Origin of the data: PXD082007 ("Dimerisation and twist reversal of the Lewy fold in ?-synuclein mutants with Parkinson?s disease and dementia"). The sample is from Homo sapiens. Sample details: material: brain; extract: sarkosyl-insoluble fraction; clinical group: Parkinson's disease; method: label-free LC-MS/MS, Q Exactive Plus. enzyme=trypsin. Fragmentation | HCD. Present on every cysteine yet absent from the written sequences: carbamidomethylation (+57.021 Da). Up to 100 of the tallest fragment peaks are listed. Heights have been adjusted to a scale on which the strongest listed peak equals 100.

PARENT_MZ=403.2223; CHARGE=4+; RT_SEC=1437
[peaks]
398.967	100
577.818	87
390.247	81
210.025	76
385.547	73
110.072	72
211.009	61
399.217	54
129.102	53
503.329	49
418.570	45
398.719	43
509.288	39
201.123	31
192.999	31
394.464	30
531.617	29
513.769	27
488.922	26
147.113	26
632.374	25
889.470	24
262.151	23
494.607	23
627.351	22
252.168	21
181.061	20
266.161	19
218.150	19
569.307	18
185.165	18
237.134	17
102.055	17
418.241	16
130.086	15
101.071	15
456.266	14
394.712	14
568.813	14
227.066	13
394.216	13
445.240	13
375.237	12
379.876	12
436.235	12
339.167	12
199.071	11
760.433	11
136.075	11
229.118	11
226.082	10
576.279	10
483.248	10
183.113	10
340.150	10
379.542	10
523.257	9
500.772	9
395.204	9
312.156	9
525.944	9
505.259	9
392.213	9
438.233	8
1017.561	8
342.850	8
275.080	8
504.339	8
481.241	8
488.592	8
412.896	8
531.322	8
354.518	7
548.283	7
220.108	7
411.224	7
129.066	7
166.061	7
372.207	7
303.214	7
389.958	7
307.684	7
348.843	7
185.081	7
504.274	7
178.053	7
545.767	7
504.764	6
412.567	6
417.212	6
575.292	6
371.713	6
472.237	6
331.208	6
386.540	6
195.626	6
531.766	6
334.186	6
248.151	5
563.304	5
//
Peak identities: 147.113 y1, 303.214 y2, 390.247 y3, 195.626 y3^2, 503.329 y4, 252.168 y4^2, 632.374 y5, 760.433 y6, 889.470 y7, 445.240 y7^2, 1017.561 y8, 509.288 y8^2, 577.818 y9^2, 385.547 y9^3, 627.351 y10^2, 418.570 y10^3, 456.266 y11^3, 494.607 y12^3, 488.592 b12^3, 129.102 y1-18, 130.086 y1-17, 307.684 y5-18^2, 371.713 y6-18^2, 372.207 y6-17^2, 436.235 y7-18^2, 500.772 y8-17^2, 568.813 y9-18^2, 569.307 y9-17^2, 226.082 b2-18, 227.066 b2-17, 339.167 b3-18, 340.150 b3-17, 438.233 b4-18, 575.292 b5-18, 576.279 b5-17, 417.212 b7-17^2, 481.241 b8-17^2, 545.767 b9-17^2, 101.071 a1, 398.719 prec-18^4, 398.967 prec-17^4, 183.113 int(LS-18), 201.123 int(LS), 229.118 int(DL), 237.134 int(VH), 266.161 int(HK), 395.204 int(HKE), 102.055 imm. E, 110.072 imm. H, 399.217 prec-17^4 M+1
Assignment: QDLVHKEQELSRK
Probability: 0.99
PTMs: none
Monoisotopic mass: 1608.8584 Da
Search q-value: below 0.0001
Protein match: F-box only protein 41 (FBXO41, Q8TF61)
Precursor neutral mass: 1608.860 Da
Order not fixed by the main ion series: none